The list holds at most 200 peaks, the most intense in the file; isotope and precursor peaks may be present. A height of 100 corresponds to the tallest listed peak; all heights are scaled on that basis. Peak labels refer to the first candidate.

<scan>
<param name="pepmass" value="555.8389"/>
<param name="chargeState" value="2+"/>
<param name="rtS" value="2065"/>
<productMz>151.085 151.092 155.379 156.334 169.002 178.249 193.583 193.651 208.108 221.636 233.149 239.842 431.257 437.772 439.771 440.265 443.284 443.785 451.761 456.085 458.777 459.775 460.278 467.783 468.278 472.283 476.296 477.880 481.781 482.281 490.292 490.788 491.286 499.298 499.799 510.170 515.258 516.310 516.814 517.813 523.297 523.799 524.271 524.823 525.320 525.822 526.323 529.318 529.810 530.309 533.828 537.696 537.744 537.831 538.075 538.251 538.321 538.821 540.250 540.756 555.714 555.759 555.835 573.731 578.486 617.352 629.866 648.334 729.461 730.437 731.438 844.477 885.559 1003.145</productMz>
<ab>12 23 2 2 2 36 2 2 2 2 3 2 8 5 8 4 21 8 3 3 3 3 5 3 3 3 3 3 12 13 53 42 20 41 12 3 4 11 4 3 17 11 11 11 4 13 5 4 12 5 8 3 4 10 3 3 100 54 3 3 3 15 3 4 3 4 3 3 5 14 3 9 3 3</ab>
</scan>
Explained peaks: 538.321 is b4; 490.292 is b8^2; 443.284 is y7^2; 482.281 is b8-NH3^2 isotope; 481.781 is b8-NH3^2; 439.771 is b7^2; 443.785 is y7^2 isotope; 431.257 is b7-NH3^2; 729.461 is y6; 460.278 is y4; 885.559 is y7; 233.149 is y2; 208.108 is b2-H2O
Best candidate: QPRRLLNTL
Reliability: 0.95
Mods: none
Molecular formula: C48H87N17O13
Monoisotopic mass: 1109.6669 Da
Mass error: -3.3 ppm
Explained intensity: 32%
Cleavages seen: 6 of 8
Taxon: Homo sapiens
Measured neutral mass: 1109.663 Da
Order not fixed by the main ion series: Q1-P2, L6-N7

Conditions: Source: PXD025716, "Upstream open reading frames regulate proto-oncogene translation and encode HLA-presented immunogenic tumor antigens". Sample organism: Homo sapiens. Recorded for this sample: material: CD34-enriched hematopoietic progenitor cells from mobilized blood; clinical group: benign (no hematological malignancy); extract: HLA class I peptides (W6/32 immunoaffinity); method: nano-LC-MS/MS, Orbitrap Fusion Lumos, CID, positive. The peptides went into the measurement without being digested by a protease. These are CID spectra.